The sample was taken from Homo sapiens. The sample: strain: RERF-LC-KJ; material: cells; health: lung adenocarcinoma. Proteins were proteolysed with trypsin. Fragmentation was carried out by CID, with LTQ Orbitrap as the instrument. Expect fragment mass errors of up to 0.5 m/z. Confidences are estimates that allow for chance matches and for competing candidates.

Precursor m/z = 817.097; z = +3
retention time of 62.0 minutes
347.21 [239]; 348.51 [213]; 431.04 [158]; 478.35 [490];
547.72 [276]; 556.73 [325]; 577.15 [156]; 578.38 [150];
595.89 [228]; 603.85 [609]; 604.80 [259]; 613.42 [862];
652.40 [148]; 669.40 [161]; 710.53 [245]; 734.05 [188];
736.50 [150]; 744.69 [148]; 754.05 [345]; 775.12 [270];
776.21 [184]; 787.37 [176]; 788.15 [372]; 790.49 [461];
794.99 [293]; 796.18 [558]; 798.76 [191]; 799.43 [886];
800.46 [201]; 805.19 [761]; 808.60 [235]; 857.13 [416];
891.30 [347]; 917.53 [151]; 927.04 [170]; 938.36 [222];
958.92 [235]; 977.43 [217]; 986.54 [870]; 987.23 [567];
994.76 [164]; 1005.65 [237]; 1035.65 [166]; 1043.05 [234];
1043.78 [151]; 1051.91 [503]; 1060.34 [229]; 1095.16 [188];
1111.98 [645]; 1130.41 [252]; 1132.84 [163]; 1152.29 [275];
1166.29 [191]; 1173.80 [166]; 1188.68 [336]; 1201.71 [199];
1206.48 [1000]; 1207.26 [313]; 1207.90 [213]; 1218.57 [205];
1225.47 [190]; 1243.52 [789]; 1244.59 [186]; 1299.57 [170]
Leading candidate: ATSGPAIASTATTLPTTTSQLMAEK (prob. 0.90)
Chemical formula: C103H177N27O39S
Calculated mass: 2448.2418 Da
Bonds covered: 6 of 24
From protein: Uncharacterized protein C6orf132 (C6orf132, Q5T0Z8)
Position in protein: 685-709
Species: Homo sapiens
Precursor neutral mass: 2448.269 Da
Fragment ions: 1206.48 = y11, 986.54 = b21^2, 613.42 = b14-18^2, 1243.52 = b14, 603.85 = y11^2, 1051.91 = b22^2, 478.35 = y4, 857.13 = b10 or b19-18^2, 891.30 = y17^2, 556.73 = b13-18^2, 1152.29 = b24^2, 1130.41 = b13, 347.21 = y3, 1043.05 = b22-18^2, 977.43 = b21-18^2, 1244.59 = b14 M+1, 669.40 = b8, 917.53 = y18-18^2